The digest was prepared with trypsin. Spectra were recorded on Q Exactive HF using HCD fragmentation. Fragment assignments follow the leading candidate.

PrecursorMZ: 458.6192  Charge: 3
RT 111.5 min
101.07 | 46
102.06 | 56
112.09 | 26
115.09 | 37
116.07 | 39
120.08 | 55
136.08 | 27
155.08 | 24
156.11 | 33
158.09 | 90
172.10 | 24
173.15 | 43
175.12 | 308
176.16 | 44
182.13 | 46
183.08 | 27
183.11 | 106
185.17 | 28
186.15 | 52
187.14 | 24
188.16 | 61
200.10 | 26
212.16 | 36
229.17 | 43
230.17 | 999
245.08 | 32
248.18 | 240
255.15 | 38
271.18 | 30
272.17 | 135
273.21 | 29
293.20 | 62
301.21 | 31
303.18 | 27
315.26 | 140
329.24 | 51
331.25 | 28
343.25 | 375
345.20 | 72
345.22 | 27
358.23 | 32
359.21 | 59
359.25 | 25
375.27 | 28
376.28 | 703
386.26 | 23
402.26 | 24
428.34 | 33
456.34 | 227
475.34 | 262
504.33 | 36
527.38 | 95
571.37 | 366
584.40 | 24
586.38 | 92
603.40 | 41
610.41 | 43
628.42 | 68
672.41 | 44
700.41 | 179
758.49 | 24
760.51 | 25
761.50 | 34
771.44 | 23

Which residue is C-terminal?
It is lysine (K).

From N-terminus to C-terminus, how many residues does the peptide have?
It contains 8 residues.

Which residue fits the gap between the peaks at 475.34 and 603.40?
The distance between the peaks is 128.06, which fits the residue mass of glutamine (Q), 128.06.

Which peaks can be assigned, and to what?
y1 +K[TMT6plex] at 376.28; y2 +V at 475.34; y3 +Q at 603.40; b1 +[TMT6plex]-L at 343.25; b2 +I at 456.34; b3 +D at 571.37; b4 +E at 700.41; b5 +A at 771.44; y1-NH3 at 359.25; y3-NH3 at 586.38; a1 at 315.26; a2 at 428.34; a4 at 672.41; int. AQ at 200.10; int. DE at 245.08; Q immonium at 101.07; E immonium at 102.06; cleaved tag at 230.17

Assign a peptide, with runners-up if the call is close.
[TMT6plex]-LIDEAQVK[TMT6plex]
Probability: 99%